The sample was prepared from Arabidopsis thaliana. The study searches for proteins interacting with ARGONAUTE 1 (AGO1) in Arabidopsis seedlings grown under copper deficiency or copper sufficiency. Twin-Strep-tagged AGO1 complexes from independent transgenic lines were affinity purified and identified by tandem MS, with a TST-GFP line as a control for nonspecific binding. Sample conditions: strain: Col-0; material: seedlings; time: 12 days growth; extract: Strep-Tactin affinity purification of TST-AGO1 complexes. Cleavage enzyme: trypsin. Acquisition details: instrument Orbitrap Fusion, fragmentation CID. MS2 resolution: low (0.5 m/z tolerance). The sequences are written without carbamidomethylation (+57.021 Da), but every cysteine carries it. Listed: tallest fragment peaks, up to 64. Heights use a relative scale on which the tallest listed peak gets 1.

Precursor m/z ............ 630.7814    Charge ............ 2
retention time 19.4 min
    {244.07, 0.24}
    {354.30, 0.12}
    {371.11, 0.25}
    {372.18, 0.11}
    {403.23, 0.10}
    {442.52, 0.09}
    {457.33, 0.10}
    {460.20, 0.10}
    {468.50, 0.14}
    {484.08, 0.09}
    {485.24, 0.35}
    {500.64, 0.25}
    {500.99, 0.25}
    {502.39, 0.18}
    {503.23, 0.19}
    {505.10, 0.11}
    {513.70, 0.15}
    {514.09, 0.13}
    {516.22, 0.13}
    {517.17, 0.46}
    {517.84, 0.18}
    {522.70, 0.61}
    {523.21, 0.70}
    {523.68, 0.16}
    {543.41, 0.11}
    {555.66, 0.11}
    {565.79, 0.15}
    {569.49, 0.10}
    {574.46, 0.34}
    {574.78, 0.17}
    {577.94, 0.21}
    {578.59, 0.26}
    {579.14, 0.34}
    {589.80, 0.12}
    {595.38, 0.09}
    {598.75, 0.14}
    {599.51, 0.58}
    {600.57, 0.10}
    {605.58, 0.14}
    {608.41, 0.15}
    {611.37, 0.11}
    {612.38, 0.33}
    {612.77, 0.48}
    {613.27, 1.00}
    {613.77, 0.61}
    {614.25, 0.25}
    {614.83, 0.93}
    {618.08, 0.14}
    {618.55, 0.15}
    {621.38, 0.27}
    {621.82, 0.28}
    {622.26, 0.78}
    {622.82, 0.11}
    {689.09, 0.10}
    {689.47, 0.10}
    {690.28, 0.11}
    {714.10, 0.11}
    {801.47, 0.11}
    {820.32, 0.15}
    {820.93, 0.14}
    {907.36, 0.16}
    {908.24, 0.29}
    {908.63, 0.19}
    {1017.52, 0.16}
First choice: SEHSMAASSEPK [very high, 99%]
Mods: none; Molecular formula: C50H81N15O21S; Calculated mass: 1259.5452 Da; Precursor error: +2.4 ppm; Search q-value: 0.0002
What each peak is: 622.26 (p-H2O++), 523.21 (y10++), 244.07 (y2), 1017.52 (b10), 907.36 (y9), 820.32 (y8), 354.30 (b3), 714.10 (b7), 801.47 (b8), 689.47 (y7), 460.20 (y4)